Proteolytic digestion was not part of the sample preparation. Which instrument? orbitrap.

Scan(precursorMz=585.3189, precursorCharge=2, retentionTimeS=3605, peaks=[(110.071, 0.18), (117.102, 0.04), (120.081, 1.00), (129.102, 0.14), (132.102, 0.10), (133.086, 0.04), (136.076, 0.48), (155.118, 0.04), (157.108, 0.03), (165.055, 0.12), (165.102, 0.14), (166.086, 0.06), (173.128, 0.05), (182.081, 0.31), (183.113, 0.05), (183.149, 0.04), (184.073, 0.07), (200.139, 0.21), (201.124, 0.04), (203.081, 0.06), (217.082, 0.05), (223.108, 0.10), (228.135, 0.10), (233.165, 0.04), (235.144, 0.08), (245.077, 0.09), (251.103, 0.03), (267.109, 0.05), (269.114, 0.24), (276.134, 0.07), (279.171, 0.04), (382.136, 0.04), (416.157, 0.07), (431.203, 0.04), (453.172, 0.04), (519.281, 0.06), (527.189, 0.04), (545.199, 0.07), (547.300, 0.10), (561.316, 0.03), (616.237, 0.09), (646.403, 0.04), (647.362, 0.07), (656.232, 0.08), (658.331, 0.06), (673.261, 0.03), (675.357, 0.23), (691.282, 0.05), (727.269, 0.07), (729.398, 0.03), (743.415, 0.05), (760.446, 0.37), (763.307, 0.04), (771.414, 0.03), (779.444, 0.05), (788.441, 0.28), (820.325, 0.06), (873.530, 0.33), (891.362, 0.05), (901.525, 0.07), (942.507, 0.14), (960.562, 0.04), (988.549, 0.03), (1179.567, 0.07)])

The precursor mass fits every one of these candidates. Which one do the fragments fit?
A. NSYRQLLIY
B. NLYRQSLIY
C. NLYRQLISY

(C)

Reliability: 99%
Matched peaks: imm(Y) = 136.076, a6 = 760.446, a7 = 873.530, y1 = 182.081, b6 = 788.441, y2 = 269.114, b5 = 675.357, a2 = 200.139, y7 = 942.507, b2 = 228.135, b4 = 547.300, a5 = 647.362, b7 = 901.525, b5-NH3 = 658.331, y6 = 779.444, a8 = 960.562, b8 = 988.549, b6-NH3 = 771.414, LYRQ internal = 561.316, y2-H2O = 251.103